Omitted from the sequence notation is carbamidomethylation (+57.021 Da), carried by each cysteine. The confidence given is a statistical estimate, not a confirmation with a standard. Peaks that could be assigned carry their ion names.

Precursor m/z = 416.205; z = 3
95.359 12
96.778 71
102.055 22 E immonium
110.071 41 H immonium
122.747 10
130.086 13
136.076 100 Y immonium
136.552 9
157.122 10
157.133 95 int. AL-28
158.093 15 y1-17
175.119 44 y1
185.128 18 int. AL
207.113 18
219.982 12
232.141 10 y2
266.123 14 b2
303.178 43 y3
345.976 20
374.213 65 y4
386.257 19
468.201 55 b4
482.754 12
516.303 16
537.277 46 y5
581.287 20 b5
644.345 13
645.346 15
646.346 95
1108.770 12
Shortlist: {"HQMALEYAAGR": "confident, 99%"}
Modified residues: none
Molecular formula: C53H83N17O16S
Calculated mass: 1245.5924 Da
Cleavages seen: 8 of 10
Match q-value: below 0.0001
Source protein: Isochorismatase (dhbB, P45743)
Location: 186-196
Measured neutral mass: 1245.593 Da

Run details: The study's record names Escherichia coli and Bacillus subtilis subsp. subtilis 6051-HGW. Experimental condition: strain: ATCC 6051; material: cells; medium: Bacillus minimal medium with glucose; treatment: glucose-2-13C labeling; dose: 0% 13C2 glucose (natural abundance). Peptides were generated by digestion with trypsin. Mass spectrometer Q Exactive Plus, fragmentation HCD.